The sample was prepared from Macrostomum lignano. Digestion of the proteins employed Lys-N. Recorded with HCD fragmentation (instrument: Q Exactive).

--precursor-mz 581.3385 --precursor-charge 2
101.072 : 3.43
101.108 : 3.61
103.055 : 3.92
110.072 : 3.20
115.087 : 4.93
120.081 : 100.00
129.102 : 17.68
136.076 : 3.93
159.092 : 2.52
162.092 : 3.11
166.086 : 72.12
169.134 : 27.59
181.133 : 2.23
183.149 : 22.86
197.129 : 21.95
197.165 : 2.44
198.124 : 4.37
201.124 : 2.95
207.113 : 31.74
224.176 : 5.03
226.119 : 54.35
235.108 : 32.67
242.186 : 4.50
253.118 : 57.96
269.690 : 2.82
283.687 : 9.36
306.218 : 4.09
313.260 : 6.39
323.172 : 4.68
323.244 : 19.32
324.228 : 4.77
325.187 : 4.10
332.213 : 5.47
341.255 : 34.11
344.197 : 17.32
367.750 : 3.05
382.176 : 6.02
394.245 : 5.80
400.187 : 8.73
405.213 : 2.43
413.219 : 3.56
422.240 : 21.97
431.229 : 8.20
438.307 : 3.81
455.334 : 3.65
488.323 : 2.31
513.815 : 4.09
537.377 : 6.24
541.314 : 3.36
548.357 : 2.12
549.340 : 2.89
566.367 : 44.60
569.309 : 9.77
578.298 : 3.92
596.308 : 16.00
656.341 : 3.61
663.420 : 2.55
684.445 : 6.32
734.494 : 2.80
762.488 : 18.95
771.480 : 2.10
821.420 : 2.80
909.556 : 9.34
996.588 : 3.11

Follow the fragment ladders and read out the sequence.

Taking the precursor at m/z 581.3385 with its charge of 2+, we get a neutral mass of 1160.662 Da.

y ions in order from the C-terminus, measured from water plus a proton (19.018):
y1 166.086: +147.068 = F
y2 253.118: +87.032 = S
y3 400.187: +147.069 = F
y5 596.308: +196.121 = perhaps P + V (order unknown)
y7 821.420: +225.112 = perhaps P + Q (order unknown)
From the end of the y ladder to the whole peptide (MH+): 340.25 = an unread stretch

Here is the b series, read from the N-terminus and starting from a proton (1.007):
b2 242.186: +241.179 = perhaps K + L/I (order unknown)
b3 341.255: +99.069 = V
b4 438.307: +97.052 = P
b5 566.367: +128.060 = Q
b6 663.420: +97.053 = P
b7 762.488: +99.068 = V
b8 909.556: +147.068 = F
b9 996.588: +87.032 = S
End of the b ladder to MH+ - H2O: 147.07 = F

Together the steps give <241.179>VPQPVFSF, with each open stretch written as its mass.

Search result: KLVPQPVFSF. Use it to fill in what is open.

- KL: calculated 241.179, observed 241.179
Whole peptide: calculated 1160.659 Da, measured 1160.662.

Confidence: 99%
Peak assignments:
- imm Q, 101.072
- a1, 101.108
- imm F, 120.081
- y1, 166.086
- int. VP-CO, 169.134
- int. VP, 197.129
- int. PQ-CO, 198.124
- b2-H2O, 224.176
- int. PQ, 226.119
- y2-H2O, 235.108
- b2, 242.186
- y2, 253.118
- b5++, 283.687
- a3, 313.260
- int. PQP, 323.172
- b3-H2O, 323.244
- b3-NH3, 324.228
- int. VPQ, 325.187
- b6++, 332.213
- b3, 341.255
- int. PVF, 344.197
- y3-H2O, 382.176
- y3, 400.187
- int. VPQP, 422.240
- int. PVFS, 431.229
- b4, 438.307
- b5-H2O, 548.357
- b5-NH3, 549.340
- b5, 566.367
- int. PQPVF, 569.309
- y5-H2O, 578.298
- y5, 596.308
- int. PQPVFS, 656.341
- b6, 663.420
- a7, 734.494
- b7, 762.488
- y7, 821.420
- b8, 909.556
- b9, 996.588